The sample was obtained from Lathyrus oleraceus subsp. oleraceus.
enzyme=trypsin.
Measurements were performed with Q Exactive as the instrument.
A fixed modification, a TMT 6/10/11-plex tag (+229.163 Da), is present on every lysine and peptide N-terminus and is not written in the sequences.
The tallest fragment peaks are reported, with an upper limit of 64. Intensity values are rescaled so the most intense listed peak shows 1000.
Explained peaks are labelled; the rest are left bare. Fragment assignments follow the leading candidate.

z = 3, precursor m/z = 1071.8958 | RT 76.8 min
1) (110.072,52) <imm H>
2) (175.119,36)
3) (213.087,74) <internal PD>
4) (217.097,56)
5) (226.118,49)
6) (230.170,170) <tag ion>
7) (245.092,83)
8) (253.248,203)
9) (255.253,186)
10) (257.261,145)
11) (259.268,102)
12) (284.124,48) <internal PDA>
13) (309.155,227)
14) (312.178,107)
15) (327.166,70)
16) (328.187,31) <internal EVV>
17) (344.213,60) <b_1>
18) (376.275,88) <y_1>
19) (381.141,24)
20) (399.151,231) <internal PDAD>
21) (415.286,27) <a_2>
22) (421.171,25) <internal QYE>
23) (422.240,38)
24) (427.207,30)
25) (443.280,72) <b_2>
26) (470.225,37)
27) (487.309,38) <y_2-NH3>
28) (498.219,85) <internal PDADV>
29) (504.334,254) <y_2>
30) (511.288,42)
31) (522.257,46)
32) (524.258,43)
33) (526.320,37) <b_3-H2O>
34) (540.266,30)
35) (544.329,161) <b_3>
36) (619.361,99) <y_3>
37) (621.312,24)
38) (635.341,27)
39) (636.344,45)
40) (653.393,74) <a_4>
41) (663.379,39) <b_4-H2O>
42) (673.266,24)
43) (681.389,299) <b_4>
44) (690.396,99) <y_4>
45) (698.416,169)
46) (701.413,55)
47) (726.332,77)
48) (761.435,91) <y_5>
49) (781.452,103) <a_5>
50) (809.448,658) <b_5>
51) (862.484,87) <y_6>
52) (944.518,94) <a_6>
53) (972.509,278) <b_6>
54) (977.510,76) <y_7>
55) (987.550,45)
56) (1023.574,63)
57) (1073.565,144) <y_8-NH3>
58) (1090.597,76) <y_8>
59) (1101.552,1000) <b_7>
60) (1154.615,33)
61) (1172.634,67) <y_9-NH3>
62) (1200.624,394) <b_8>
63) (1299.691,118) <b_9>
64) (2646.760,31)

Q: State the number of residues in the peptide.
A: The peptide is 25 residues long.

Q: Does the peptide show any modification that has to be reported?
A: Modifications to report: none.

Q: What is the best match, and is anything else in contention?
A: NVTHQYEVVPDADVLDVLDTAADQK (0.99)